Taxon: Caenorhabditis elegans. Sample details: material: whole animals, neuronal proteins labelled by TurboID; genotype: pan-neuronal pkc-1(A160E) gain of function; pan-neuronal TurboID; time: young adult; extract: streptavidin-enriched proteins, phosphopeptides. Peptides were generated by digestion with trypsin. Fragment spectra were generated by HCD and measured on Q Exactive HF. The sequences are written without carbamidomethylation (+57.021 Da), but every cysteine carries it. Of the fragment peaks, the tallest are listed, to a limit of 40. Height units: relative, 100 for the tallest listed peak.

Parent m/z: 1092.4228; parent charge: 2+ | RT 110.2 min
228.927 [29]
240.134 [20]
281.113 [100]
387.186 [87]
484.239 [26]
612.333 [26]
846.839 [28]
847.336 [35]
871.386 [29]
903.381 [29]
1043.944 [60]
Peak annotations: 281.113 -> y2; 387.186 -> b3; 484.239 -> b4; 612.333 -> b5; 240.134 -> b2-H2O; 846.839 -> b15-H3PO4^2+; 903.381 -> b16-H3PO4^2+; 847.336 -> b15-H3PO4^2+ isotope
Putative peptide: KEEPKEES[+79.9663]DDDM[+15.9949]GFGLFD (0.90)
Molecular formula: C89H131N20O40PS | Calculated monoisotopic mass: 2182.8290 Da | Mass error: +0.9 ppm | Share of listed intensity explained: 75% | Bonds covered: 4 of 17 | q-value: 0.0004 | Observed mass: 2182.831 Da | Stretches of unproven order: K1-E3, E6-L16, F17-D18